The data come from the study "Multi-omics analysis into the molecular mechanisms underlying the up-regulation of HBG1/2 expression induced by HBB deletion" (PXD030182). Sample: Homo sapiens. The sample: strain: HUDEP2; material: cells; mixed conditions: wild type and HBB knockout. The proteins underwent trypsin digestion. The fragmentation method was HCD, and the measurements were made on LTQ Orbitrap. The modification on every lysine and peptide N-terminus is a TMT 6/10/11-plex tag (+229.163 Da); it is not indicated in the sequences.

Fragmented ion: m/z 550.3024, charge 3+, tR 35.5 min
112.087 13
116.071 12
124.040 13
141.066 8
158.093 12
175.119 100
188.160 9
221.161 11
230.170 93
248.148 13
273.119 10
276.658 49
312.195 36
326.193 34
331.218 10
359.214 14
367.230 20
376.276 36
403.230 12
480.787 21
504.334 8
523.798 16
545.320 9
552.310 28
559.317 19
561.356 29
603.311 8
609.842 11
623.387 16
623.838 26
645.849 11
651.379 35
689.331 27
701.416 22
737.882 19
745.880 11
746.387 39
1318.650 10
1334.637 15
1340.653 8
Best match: ETNDKAELDR
Assignment confidence: 0.99
Modified residues: only the fixed ones; Mass error: +1.2 ppm; Explained intensity: 44%; Cleavages seen: 6 of 9; Taxon: Homo sapiens; Precursor neutral mass: 1647.885 Da
Assignments: 175.119 = y1, 403.230 = y3, 603.311 = y5, 480.787 = y6 2+, 645.849 = y9 2+, 359.214 = b1, 689.331 = b4, 523.798 = b5 2+, 559.317 = b6 2+, 623.838 = b7 2+, 158.093 = y1-NH3, 273.119 = y2-NH3, 331.218 = a1, 112.087 = imm. R-NH3, 230.170 = tag ion